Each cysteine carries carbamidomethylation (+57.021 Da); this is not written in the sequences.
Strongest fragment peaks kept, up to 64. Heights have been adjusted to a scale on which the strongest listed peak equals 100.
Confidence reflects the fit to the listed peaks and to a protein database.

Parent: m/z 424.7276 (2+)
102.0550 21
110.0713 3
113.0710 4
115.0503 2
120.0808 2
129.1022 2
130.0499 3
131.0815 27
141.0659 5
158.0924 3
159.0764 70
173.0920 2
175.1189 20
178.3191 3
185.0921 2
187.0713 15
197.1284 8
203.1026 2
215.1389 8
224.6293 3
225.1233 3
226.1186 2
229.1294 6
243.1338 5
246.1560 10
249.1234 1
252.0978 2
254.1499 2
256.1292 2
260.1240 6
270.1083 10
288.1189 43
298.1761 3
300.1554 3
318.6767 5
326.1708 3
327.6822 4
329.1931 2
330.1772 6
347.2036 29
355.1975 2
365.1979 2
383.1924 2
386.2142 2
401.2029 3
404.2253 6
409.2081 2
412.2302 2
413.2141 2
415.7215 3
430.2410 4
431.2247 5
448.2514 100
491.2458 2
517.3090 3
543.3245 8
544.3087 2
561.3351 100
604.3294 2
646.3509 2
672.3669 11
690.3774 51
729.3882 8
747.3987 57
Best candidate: TGELTTAR (99%)
Modifications: none
Molecular formula: C34H61N11O14
Theoretical neutral mass: 847.4399 Da
Share of listed intensity explained: 91%
Backbone bonds with an ion: 7 of 7
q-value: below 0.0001
Explained peaks: {"immonium E": 102.06, "a2": 131.08, "b2-H2O": 141.07, "y1-NH3": 158.09, "b2": 159.08, "int TA": 173.09, "y1": 175.12, "int TT-H2O": 185.09, "int GE": 187.07, "int LT-H2O": 197.13, "int TT": 203.10, "int LT": 215.14, "y4(2+)": 224.63, "int EL-H2O": 225.12, "y2-NH3": 229.13, "int EL": 243.13, "y2": 246.16, "a3": 260.12, "b3-H2O": 270.11, "b3": 288.12, "int GEL": 300.16, "y3-H2O": 329.19, "y3-NH3": 330.18, "y3": 347.20, "y7-H2O(2+)": 365.20, "b4-H2O": 383.19, "b4": 401.20, "p-H2O(2+)": 415.72, "y4-H2O": 430.24, "y4-NH3": 431.22, "y4": 448.25, "y5-H2O": 543.32, "y5-NH3": 544.31, "y5": 561.34, "y6-H2O": 672.37, "y6": 690.38, "y7-H2O": 729.39, "y7": 747.40}

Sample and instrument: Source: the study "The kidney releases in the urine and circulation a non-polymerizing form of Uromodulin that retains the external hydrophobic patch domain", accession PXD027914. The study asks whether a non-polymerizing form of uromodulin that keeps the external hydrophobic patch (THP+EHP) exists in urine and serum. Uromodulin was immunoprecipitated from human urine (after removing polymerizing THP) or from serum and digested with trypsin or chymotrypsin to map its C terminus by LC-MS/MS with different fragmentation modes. Recorded for this sample: organism: Homo sapiens; method: Orbitrap Fusion Lumos, trypsin digest, EThcD. The digestion used trypsin. The data were collected using HCD fragmentation.